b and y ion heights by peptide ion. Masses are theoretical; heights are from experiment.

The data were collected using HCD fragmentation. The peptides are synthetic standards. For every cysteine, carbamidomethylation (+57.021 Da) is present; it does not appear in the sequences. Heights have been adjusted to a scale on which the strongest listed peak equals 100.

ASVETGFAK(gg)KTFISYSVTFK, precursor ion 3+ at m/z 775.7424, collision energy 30
(147.113, 13.0) <y1>
(159.076, 26.0) <b2>
(258.145, 9.0) <b3>
(294.181, 16.0) <y2>
(387.187, 16.0) <b4>
(395.229, 26.0) <y3>
(488.235, 6.0) <b5>
(494.297, 5.0) <y4>
(545.257, 3.0) <b6>
(581.329, 15.0) <y5>
(617.825, 2.0) <b11²⁺>
(660.864, 7.0) <y11²⁺>
(691.359, 6.0) <b12²⁺>
(744.393, 16.0) <y6>
(781.932, 15.0) <y12²⁺>
(817.451, 27.0) <y13²⁺>
(831.425, 59.0) <y7>
(890.985, 21.0) <y14²⁺>
(919.496, 70.0) <y15²⁺>
(944.509, 40.0) <y8>
(970.020, 100.0) <y16²⁺>
(1005.500, 4.0) <b9>
(1016.523, 6.0) <b18²⁺>
(1034.541, 71.0) <y17²⁺>
(1084.075, 22.0) <y18²⁺>
(1091.577, 22.0) <y9>
(1127.591, 5.0) <y19²⁺>
(1192.625, 22.0) <y10>
(1320.720, 11.0) <y11>

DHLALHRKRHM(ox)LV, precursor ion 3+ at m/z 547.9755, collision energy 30
(118.086, 2.0) <y1>
(253.093, 66.0) <b2>
(366.177, 18.0) <b3>
(422.233, 2.0) <b7²⁺>
(437.214, 4.0) <b4>
(478.285, 3.0) <y7²⁺>
(546.814, 5.0) <y8²⁺>
(564.331, 2.0) <b9²⁺>
(603.356, 11.0) <y9²⁺>
(638.875, 57.0) <y10²⁺>
(695.417, 100.0) <y11²⁺>
(762.920, 2.0) <b12²⁺>

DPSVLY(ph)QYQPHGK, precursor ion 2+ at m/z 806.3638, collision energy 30
(147.113, 12.0) <y1>
(204.134, 22.0) <y2>
(213.087, 10.0) <b2>
(300.119, 36.0) <b3>
(399.187, 7.0) <b4>
(438.246, 100.0) <y4>
(512.271, 10.0) <b5>
(729.368, 12.0) <y6>
(748.850, 10.0) <y12²⁺>
(857.426, 9.0) <y7>
(1046.423, 7.0) <b8>
(1100.456, 47.0) <y8>
(1213.540, 65.0) <y9>
(1312.609, 11.0) <y10>

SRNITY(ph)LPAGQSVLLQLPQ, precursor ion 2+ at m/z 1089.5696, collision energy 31
(147.076, 9.0) <y1>
(244.129, 100.0) <y2>
(357.213, 12.0) <y3>
(572.315, 5.0) <b5>
(641.303, 9.0) <b11²⁺>
(684.819, 8.0) <b12²⁺>
(734.353, 14.0) <b13²⁺>
(790.895, 10.0) <b14²⁺>
(815.345, 14.0) <b6>
(847.437, 4.0) <b15²⁺>
(928.429, 41.0) <b7>
(1096.519, 11.0) <b9>
(1153.540, 3.0) <b10>
(1250.710, 3.0) <y12>
(1281.599, 9.0) <b11>
(1467.699, 6.0) <b13>
(1580.783, 5.0) <b14>
(1935.010, 4.0) <b17>

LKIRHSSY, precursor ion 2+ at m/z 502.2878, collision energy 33
(182.081, 40.0) <y1>
(242.186, 12.0) <b2>
(269.113, 26.0) <y2>
(324.719, 4.0) <b5²⁺>
(356.145, 3.0) <y3>
(368.235, 15.0) <b6²⁺>
(381.698, 2.0) <y6²⁺>
(411.751, 24.0) <b7²⁺>
(445.746, 44.0) <y7²⁺>
(493.204, 7.0) <y4>
(511.371, 10.0) <b4>
(648.430, 13.0) <b5>
(649.305, 24.0) <y5>
(735.462, 6.0) <b6>
(762.389, 100.0) <y6>
(822.494, 2.0) <b7>
(890.484, 22.0) <y7>

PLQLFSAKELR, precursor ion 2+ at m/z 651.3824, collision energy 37
(175.119, 19.0) <y1>
(211.144, 48.0) <b2>
(288.203, 35.0) <y2>
(339.203, 78.0) <b3>
(352.208, 2.0) <y6²⁺>
(417.246, 8.0) <y3>
(425.743, 5.0) <y7²⁺>
(452.287, 11.0) <b4>
(482.285, 4.0) <y8²⁺>
(545.341, 9.0) <y4>
(546.314, 6.0) <y9²⁺>
(599.355, 4.0) <b5>
(602.856, 6.0) <y10²⁺>
(616.378, 16.0) <y5>
(686.387, 5.0) <b6>
(703.410, 58.0) <y6>
(850.478, 100.0) <y7>
(963.562, 81.0) <y8>
(1014.562, 2.0) <b9>
(1091.621, 57.0) <y9>
(1204.705, 15.0) <y10>

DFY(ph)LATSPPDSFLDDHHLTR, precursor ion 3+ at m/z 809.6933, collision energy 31
(175.119, 5.0) <y1>
(263.103, 10.0) <b2>
(506.132, 30.0) <b3>
(526.310, 3.0) <y4>
(619.216, 8.0) <b4>
(620.807, 3.0) <y10²⁺>
(663.369, 11.0) <y5>
(690.253, 3.0) <b5>
(726.847, 11.0) <y12²⁺>
(775.373, 100.0) <y13²⁺>
(818.889, 12.0) <y14²⁺>
(869.413, 9.0) <y15²⁺>
(904.932, 10.0) <y16²⁺>
(1452.687, 9.0) <y12>

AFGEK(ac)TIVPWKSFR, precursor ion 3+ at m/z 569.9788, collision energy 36
(175.119, 5.0) <y1>
(219.113, 10.0) <b2>
(276.134, 4.0) <b3>
(322.187, 2.0) <y2>
(362.200, 2.0) <y5²⁺>
(405.177, 1.0) <b4>
(409.219, 11.0) <y3>
(410.727, 22.0) <y6²⁺>
(460.261, 5.0) <y7²⁺>
(537.314, 15.0) <y4>
(567.327, 3.0) <y9²⁺>
(652.380, 7.0) <y10²⁺>
(723.394, 14.0) <y5>
(745.412, 4.0) <y12²⁺>
(820.446, 100.0) <y6>
(919.515, 29.0) <y7>
(1032.599, 15.0) <y8>
(1133.647, 18.0) <y9>
(1303.752, 1.0) <y10>

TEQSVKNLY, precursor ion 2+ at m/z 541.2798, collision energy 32
(182.081, 100.0) <y1>
(231.098, 60.0) <b2>
(295.165, 9.0) <y2>
(359.156, 8.0) <b3>
(426.235, 5.0) <y7²⁺>
(537.303, 32.0) <y4>
(545.257, 7.0) <b5>
(636.372, 13.0) <y5>
(723.404, 23.0) <y6>
(787.394, 26.0) <b7>
(851.462, 16.0) <y7>
(900.479, 21.0) <b8>

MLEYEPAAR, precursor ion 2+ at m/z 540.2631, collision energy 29
(175.119, 4.0) <y1>
(207.627, 4.0) <y4²⁺>
(245.132, 39.0) <b2>
(317.193, 1.0) <y3>
(374.174, 17.0) <b3>
(414.246, 54.0) <y4>
(474.743, 2.0) <y8²⁺>
(537.238, 2.0) <b4>
(543.289, 21.0) <y5>
(706.352, 63.0) <y6>
(835.394, 100.0) <y7>
(948.479, 18.0) <y8>

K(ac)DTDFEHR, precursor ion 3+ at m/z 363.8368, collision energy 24
(156.593, 17.0) <y2²⁺>
(175.119, 28.0) <y1>
(221.114, 4.0) <y3²⁺>
(286.140, 30.0) <b2>
(294.648, 51.0) <y4²⁺>
(312.178, 89.0) <y2>
(352.162, 25.0) <y5²⁺>
(387.187, 13.0) <b3>
(402.685, 60.0) <y6²⁺>
(441.220, 58.0) <y3>
(458.196, 4.0) <b7²⁺>
(460.199, 100.0) <y7²⁺>
(502.214, 45.0) <b4>
(588.289, 45.0) <y4>
(649.283, 8.0) <b5>
(703.316, 40.0) <y5>
(778.325, 1.0) <b6>

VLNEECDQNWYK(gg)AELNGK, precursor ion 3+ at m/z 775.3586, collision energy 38
(147.113, 26.0) <y1>
(204.134, 72.0) <y2>
(213.160, 57.0) <b2>
(318.177, 68.0) <y3>
(327.203, 16.0) <b3>
(431.261, 57.0) <y4>
(437.243, 5.0) <y7²⁺>
(518.775, 6.0) <y8²⁺>
(560.304, 49.0) <y5>
(631.341, 100.0) <y6>
(873.479, 54.0) <y7>
(1036.542, 39.0) <y8>
(1222.621, 17.0) <y9>
(1336.664, 9.0) <y10>

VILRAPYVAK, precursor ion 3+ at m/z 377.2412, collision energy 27
(147.113, 17.0) <y1>
(213.160, 6.0) <b2>
(218.150, 20.0) <y2>
(317.218, 4.0) <y3>
(402.740, 4.0) <y7²⁺>
(407.253, 1.0) <b7²⁺>
(459.282, 100.0) <y8²⁺>
(480.282, 2.0) <y4>
(515.824, 59.0) <y9²⁺>
(553.382, 2.0) <b5>
(577.334, 2.0) <y5>
(648.372, 2.0) <y6>
(813.498, 9.0) <b7>